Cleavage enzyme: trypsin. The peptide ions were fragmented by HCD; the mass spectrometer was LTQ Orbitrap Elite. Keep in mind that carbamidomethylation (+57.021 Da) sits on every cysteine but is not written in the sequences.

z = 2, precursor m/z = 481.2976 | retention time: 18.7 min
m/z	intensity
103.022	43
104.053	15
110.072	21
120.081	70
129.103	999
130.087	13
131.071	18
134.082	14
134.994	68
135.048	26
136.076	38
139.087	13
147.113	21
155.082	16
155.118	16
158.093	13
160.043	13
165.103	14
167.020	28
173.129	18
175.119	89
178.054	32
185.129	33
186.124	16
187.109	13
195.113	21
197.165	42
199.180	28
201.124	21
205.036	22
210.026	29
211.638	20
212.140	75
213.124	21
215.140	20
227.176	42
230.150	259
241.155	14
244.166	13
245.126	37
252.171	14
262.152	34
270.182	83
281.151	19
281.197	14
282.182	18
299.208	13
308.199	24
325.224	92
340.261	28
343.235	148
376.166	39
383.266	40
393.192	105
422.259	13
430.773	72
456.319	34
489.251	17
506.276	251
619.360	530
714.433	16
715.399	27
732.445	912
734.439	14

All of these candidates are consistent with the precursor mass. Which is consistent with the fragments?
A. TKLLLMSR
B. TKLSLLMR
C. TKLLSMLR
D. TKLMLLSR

TKLLLMSR, listed as A. Totals of matched b and y ions: 10 for A, 6 for B, 8 for C and 7 for D.

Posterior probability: 99%
Peak assignments: 104.053 -> M immonium; 158.093 -> y1-NH3+; 175.119 -> y1+; 199.180 -> int(LL-CO); 212.140 -> b2-H2O+; 213.124 -> b2-NH3+; 227.176 -> int(LL); 230.150 -> b2+; 245.126 -> y2-NH3+; 262.152 -> y2+; 325.224 -> b3-H2O+; 340.261 -> int(LLL); 343.235 -> b3+; 376.166 -> y3-NH3+; 393.192 -> y3+; 422.259 -> y7-NH3++; 430.773 -> y7++; 456.319 -> b4+; 489.251 -> y4-NH3+; 506.276 -> y4+; 619.360 -> y5+; 714.433 -> y6-H2O+; 732.445 -> y6+